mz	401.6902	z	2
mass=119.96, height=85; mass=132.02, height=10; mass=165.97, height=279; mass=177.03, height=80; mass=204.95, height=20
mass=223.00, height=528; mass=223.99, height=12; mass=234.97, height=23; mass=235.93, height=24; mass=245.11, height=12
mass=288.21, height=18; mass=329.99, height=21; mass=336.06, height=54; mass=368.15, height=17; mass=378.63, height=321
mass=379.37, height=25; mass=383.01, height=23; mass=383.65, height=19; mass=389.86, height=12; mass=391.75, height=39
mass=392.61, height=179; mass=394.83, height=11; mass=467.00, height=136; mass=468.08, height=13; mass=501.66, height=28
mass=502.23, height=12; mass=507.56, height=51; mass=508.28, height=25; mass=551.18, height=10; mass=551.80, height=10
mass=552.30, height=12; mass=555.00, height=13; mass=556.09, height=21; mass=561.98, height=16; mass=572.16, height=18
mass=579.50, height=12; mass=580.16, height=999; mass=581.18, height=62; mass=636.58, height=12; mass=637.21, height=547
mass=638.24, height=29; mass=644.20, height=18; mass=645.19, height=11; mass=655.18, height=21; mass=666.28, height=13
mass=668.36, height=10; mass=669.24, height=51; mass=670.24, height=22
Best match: DDHVLGF
Certainty: good
PTMs: none | Molecular formula: C36H51N9O12 | Mass error: +0.2 ppm | Cleavages seen: 3 of 6 | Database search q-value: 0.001 | From protein: Bis-gamma-glutamylcystine reductase (merA, Q9HSN0) | Location: 89-95 | Taxon: Halobacterium salinarum | Cleavage: one end was not made by the enzyme
Annotation:
mass=119.96, height=85 = immonium F; mass=132.02, height=10 = ?; mass=165.97, height=279 = y1; mass=177.03, height=80 = ?; mass=204.95, height=20 = y2-H2O
mass=223.00, height=528 = y2; mass=223.99, height=12 = ?; mass=234.97, height=23 = ?; mass=235.93, height=24 = ?; mass=245.11, height=12 = ?
mass=288.21, height=18 = ?; mass=329.99, height=21 = ?; mass=336.06, height=54 = y3; mass=368.15, height=17 = ?; mass=378.63, height=321 = ?
mass=379.37, height=25 = ?; mass=383.01, height=23 = ?; mass=383.65, height=19 = ?; mass=389.86, height=12 = ?; mass=391.75, height=39 = ?
mass=392.61, height=179 = precursor-H2O^2; mass=394.83, height=11 = ?; mass=467.00, height=136 = b4; mass=468.08, height=13 = b4+i; mass=501.66, height=28 = ?
mass=502.23, height=12 = ?; mass=507.56, height=51 = ?; mass=508.28, height=25 = ?; mass=551.18, height=10 = ?; mass=551.80, height=10 = ?
mass=552.30, height=12 = ?; mass=555.00, height=13 = ?; mass=556.09, height=21 = ?; mass=561.98, height=16 = ?; mass=572.16, height=18 = ?
mass=579.50, height=12 = ?; mass=580.16, height=999 = b5; mass=581.18, height=62 = b5+i; mass=636.58, height=12 = ?; mass=637.21, height=547 = b6
mass=638.24, height=29 = b6+i; mass=644.20, height=18 = ?; mass=645.19, height=11 = ?; mass=655.18, height=21 = ?; mass=666.28, height=13 = ?
mass=668.36, height=10 = ?; mass=669.24, height=51 = y6-H2O; mass=670.24, height=22 = y6-H2O+i

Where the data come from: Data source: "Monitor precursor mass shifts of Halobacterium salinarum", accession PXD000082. Species listed for the study: Halobacterium salinarum and Homo sapiens. Sample details: strain: NRC-1; material: gas vesicle-depleted cell lysate; medium: complex Halobacterium medium with trace metals (CM+). Protease for the digest: trypsin. Precursors were fragmented using CID; instrument: LTQ Orbitrap. The fragment scans are low resolution (about ±0.5 m/z).